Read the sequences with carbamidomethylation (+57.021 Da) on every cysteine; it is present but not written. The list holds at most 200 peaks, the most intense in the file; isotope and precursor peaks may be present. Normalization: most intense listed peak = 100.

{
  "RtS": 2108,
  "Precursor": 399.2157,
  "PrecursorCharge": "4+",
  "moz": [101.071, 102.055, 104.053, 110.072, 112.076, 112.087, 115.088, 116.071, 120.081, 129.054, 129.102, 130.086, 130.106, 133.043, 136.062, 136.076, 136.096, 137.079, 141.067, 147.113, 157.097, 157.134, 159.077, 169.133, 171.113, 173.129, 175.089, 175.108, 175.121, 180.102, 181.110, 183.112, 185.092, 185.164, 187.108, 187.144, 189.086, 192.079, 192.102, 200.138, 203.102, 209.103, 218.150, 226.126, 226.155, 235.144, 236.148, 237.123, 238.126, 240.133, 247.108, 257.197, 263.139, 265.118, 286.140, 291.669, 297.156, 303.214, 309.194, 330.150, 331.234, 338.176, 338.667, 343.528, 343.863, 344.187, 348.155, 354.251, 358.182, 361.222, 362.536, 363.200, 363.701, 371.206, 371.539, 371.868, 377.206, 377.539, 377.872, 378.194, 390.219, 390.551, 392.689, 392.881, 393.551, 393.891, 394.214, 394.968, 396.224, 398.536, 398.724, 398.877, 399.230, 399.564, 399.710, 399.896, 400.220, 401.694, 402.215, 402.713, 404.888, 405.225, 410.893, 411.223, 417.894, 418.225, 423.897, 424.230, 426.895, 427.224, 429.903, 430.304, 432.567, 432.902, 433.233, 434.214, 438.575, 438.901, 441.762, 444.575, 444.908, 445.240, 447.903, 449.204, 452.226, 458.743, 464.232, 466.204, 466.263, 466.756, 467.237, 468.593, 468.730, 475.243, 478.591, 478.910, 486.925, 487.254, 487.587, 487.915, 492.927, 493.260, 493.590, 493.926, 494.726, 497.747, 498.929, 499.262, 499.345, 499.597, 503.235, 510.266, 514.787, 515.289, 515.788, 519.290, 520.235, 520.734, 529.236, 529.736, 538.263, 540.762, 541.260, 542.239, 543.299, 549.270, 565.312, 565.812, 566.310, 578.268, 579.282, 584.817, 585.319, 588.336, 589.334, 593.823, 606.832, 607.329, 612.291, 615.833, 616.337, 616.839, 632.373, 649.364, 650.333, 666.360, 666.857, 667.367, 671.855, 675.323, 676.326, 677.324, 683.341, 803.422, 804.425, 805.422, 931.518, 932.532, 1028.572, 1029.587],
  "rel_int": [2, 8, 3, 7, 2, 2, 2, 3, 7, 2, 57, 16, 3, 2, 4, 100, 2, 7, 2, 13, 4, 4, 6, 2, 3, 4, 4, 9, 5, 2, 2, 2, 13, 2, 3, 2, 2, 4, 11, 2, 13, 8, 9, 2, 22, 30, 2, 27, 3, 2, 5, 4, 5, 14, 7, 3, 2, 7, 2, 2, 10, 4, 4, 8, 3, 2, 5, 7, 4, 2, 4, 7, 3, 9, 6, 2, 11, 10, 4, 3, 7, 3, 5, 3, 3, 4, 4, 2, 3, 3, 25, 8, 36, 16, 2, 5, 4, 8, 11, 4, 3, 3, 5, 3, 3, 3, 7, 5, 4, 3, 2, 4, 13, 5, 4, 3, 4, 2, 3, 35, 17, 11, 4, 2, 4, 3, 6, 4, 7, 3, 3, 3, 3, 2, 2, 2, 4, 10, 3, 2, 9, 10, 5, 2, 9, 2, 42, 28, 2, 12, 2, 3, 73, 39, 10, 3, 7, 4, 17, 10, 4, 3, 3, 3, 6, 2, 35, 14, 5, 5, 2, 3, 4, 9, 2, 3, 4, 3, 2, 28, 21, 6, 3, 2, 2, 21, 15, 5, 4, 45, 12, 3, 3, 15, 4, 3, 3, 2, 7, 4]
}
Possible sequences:
- VYTTTPKKPNSAMR: confident
Monoisotopic mass: 1592.8345 Da | Precursor mass error: -0.5 ppm | Intensity explained: 55% | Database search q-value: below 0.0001
Fragment assignments: {"104.05": "immonium M", "112.09": "immonium R-NH3", "136.08": "immonium Y", "137.08": "immonium Y 13C", "141.07": "int(SA-H2O)", "159.08": "int(SA)", "175.11": "int(TT-CO)", "175.12": "y1", "185.09": "int(TT-H2O)", "203.10": "int(TT)", "226.16": "int(PK)", "235.14": "a2", "236.15": "a2 13C", "237.12": "int(YT-CO)", "238.13": "int(YT-CO) 13C", "247.11": "int(YT-H2O)", "257.20": "int(KK)", "263.14": "b2", "265.12": "int(YT)", "343.53": "y9+++", "343.86": "y9+++ 13C", "354.25": "int(PKK)", "377.21": "y10+++", "377.54": "y10+++ 13C", "377.87": "y10+++ 13C2", "394.97": "precursor-NH3++++", "396.22": "b7++", "402.22": "y7++", "402.71": "y7++ 13C", "410.89": "y11+++", "411.22": "y11+++ 13C", "444.58": "y12+++", "444.91": "y12+++ 13C", "445.24": "y12+++ 13C2", "464.23": "y4", "466.26": "y8++", "498.93": "y13+++", "499.26": "y13+++ 13C", "499.60": "y13+++ 13C2", "514.79": "y9++", "515.29": "y9++ 13C", "515.79": "y9++ 13C2", "565.31": "y10++", "565.81": "y10++ 13C", "566.31": "y10++ 13C2", "578.27": "y5", "606.83": "y11-H2O++", "607.33": "y11-H2O++ 13C", "615.83": "y11++", "616.34": "y11++ 13C", "616.84": "y11++ 13C2", "666.36": "y12++", "666.86": "y12++ 13C", "675.32": "y6", "676.33": "y6 13C", "677.32": "y6 13C2", "803.42": "y7", "804.43": "y7 13C", "805.42": "y7 13C2", "931.52": "y8", "1028.57": "y9"}

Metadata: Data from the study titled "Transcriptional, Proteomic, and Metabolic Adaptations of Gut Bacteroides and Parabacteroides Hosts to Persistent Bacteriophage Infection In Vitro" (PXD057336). The peptides come from proteins digested with trypsin. Fragmentation: HCD; instrument: Orbitrap Exploris 480.